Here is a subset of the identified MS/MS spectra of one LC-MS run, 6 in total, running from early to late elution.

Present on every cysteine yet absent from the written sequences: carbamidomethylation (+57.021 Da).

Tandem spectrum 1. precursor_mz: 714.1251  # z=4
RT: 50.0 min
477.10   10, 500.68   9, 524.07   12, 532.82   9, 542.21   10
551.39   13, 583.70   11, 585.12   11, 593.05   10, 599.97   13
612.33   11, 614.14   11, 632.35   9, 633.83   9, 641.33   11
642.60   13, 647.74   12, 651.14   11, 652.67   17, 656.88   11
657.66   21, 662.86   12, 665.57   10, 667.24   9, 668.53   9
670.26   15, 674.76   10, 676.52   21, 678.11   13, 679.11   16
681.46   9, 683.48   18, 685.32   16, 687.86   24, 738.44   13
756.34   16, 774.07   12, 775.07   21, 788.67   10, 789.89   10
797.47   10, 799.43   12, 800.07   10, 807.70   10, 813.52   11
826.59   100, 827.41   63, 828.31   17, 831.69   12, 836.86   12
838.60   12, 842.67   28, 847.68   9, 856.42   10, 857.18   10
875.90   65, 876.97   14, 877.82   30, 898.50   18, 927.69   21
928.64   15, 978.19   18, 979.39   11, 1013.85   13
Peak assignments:
y(4) 477.10
y(14)++ 826.59
y(16)++ +TT 927.69
y(17)++ +T 978.19
b(8) 756.34
b(10) +AA 898.50
b(18)++ 877.82
Rank 1: DAVKAAAEAATTTPVTKKHQMPKHYAS as its M+1 isotope
Assignment confidence: 0.99
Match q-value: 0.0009; Protein match: 5-aminolevulinate synthase, mitochondrial (hem1, O14092); Taxon: Schizosaccharomyces pombe; Precursor neutral mass: 2852.471 Da (M+1 peak)

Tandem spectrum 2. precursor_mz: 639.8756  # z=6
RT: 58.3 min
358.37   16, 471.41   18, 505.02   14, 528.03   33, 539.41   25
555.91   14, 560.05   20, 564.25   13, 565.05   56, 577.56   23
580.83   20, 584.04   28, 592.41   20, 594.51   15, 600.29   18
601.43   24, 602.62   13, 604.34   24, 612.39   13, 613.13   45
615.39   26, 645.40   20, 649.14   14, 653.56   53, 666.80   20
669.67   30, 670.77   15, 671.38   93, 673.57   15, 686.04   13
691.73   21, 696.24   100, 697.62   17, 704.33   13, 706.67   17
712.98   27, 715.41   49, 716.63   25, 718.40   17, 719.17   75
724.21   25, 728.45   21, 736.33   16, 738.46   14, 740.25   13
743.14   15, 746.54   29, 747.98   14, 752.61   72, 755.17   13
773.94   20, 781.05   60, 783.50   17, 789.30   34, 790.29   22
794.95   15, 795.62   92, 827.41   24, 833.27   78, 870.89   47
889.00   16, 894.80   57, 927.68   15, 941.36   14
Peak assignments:
y(6) 645.40
y(22)+++ 833.27
y(23)+++ +L 870.89
b(5) 600.29
b(6) +D 715.41
b(6)++ 358.37
b(8) +PE 941.36
b(9)++ +I 528.03
b(11)++ +VA 613.13
b(4) or b(8)++ 471.41
Rank 1: DKKVEDPEIVALLETPIKVTKNKKKSKKPSKANE as its M+1 isotope
Assignment confidence: 0.98
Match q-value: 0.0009; Protein match: Curved DNA-binding protein (cdb4, Q09184); Taxon: Schizosaccharomyces pombe; Precursor neutral mass: 3833.210 Da (M+1 peak)

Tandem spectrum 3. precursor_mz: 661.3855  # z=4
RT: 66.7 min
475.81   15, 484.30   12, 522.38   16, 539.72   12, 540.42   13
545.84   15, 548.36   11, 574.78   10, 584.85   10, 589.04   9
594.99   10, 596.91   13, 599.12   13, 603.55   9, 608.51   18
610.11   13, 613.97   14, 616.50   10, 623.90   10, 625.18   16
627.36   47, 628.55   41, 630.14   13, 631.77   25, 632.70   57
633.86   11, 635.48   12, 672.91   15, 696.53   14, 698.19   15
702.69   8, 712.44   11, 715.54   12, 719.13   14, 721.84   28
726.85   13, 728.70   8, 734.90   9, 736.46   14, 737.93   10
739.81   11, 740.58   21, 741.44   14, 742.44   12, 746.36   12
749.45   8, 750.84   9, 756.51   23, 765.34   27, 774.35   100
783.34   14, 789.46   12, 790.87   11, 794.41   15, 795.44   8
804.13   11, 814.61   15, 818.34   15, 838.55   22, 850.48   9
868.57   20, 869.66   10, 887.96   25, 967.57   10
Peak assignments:
y(6) 608.51
y(15)++ 774.35
b(5) 627.36
b(6) +I 740.58
b(7) +K 868.57
b(8) +V 967.57
b(14)++ 818.34
b(7) iso1 869.66
Rank 1: DRILEIKVKPGWKAGTKIKFAGEG as its M+1 isotope
Assignment confidence: 0.99
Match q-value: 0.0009; Protein match: Protein psi1 (psi1, Q09912); Taxon: Schizosaccharomyces pombe; Precursor neutral mass: 2641.513 Da (M+1 peak)

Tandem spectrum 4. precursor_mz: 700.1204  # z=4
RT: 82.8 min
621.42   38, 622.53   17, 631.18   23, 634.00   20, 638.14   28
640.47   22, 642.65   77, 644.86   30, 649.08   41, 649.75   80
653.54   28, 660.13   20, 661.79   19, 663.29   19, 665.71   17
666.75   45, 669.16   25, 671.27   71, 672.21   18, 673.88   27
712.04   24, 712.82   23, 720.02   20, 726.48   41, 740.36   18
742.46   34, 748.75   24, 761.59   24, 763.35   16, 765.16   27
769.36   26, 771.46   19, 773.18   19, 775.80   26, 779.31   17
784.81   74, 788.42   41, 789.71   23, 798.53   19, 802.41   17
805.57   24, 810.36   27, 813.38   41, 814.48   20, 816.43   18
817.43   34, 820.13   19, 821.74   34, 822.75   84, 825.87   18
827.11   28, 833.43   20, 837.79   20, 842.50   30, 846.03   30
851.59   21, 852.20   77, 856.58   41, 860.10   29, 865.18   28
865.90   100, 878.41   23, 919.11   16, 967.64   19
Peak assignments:
y(6) 621.42
y(13)++ 748.75
y(16)++ +NNI 919.11
b(6) 813.38
y(6) iso1 622.53
b(6) iso1 814.48
Rank 1: DKSYRYFNNINRLAKEYPLAHLA as its M+1 isotope
Assignment confidence: 0.98
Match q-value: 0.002; Protein match: 5-aminolevulinate synthase, mitochondrial (hem1, O14092); Taxon: Schizosaccharomyces pombe; Precursor neutral mass: 2796.452 Da (M+1 peak)

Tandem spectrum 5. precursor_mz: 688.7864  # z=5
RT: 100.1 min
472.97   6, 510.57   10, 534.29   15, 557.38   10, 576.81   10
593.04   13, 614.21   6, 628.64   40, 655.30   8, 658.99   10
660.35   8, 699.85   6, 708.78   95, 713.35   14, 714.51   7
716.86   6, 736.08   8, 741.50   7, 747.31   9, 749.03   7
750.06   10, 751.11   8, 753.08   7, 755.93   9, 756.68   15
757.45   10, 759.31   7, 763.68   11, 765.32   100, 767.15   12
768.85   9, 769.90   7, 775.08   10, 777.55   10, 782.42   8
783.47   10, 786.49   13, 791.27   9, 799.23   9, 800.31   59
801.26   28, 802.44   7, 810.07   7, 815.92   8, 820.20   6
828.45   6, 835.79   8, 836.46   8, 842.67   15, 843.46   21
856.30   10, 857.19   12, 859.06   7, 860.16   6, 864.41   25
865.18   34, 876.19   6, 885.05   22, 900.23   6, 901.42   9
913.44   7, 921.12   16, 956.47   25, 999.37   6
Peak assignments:
y(11)++ 593.04
y(12)++ +A 628.64
y(13)++ +C 708.78
y(14)++ +L 765.32
y(17)++ +GAA 864.41
b(6) 713.35
b(8) +SI 913.44
b(18)++ 885.05
b(7)-H2O 782.42
b(7)-NH3 783.47
b(7) or b(16)++ 800.31
b(6) iso1 714.51
Rank 1: DNEKLISIGIAKDGSGIGAALCALQAVKEKKGLA as its M+1 isotope
Assignment confidence: 0.90
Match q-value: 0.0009; Protein match: Hexokinase-2 (hxk2, P50521); Taxon: Schizosaccharomyces pombe; Precursor neutral mass: 3438.896 Da (M+1 peak)

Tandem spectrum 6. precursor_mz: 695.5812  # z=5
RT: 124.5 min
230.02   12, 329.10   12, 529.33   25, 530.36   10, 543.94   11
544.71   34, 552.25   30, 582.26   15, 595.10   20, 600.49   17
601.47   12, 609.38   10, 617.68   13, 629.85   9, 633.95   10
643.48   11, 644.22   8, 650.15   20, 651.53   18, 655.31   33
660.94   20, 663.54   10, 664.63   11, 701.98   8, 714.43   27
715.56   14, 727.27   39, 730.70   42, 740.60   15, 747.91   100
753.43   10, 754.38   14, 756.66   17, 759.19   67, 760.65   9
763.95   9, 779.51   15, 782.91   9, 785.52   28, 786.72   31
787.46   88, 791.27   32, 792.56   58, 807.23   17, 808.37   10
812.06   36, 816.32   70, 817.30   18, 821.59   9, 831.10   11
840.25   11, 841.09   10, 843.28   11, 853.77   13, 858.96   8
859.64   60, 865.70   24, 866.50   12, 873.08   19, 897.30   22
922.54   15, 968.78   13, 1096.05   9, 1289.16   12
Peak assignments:
y(4) 529.33
y(5) +A 600.49
y(6) +N 714.43
y(7) +A 785.52
y(21)+++ 812.06
y(25)+++ 968.78
b(2) +DN 230.02
b(3) +V 329.10
b(7) 754.38
b(11)++ 643.48
b(13)++ +PE 756.66
b(15)++ +AF 865.70
b(17)+++ +IH 660.94
b(20)+++ +FED 791.27
b(21)+++ +F 840.25
b(5)-H2O or y(10)++ 552.25
y(15)+++ or y(5)-H2O 582.26
y(4) iso1 530.36
y(6) iso1 715.56
Rank 1: DNVIKAIREVFPEAFIHFEDFGLANAKRIL as its M+1 isotope
Assignment confidence: 0.90
Alternative assignments: DNVIKAIREVFPEAFIHFEDFGLAN[Deamidated]AKRIL [0.05]
The extra dalton could be deamidation or an isotope peak.
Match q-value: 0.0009; Protein match: NAD-dependent malic enzyme (mae2, P40375); Taxon: Schizosaccharomyces pombe; Precursor neutral mass: 3472.870 Da (M+1 peak)

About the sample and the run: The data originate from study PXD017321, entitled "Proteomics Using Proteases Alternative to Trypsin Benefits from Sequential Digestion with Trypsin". The sample was taken from Schizosaccharomyces pombe OY26. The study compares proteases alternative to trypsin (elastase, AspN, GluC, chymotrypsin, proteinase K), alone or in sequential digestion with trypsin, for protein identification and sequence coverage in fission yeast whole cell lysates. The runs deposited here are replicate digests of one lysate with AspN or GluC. Cells lysed in RIPA with protease inhibitors, short in-gel run on 4-12% Bis-Tris gel, reduction/alkylation, in-gel digestion (AspN or GluC, 16 h), C18 StageTip desalting; nanoLC C18 110 min gradient, Orbitrap Elite, top-20 CID in ion trap. Sample details: strain: oy26; material: whole cell lysate; extract: in-gel digest with AspN. Proteins were proteolysed with Asp-N. Setup: LTQ Orbitrap Elite, CID. Fragment masses are of low resolution, good to about 0.5 m/z.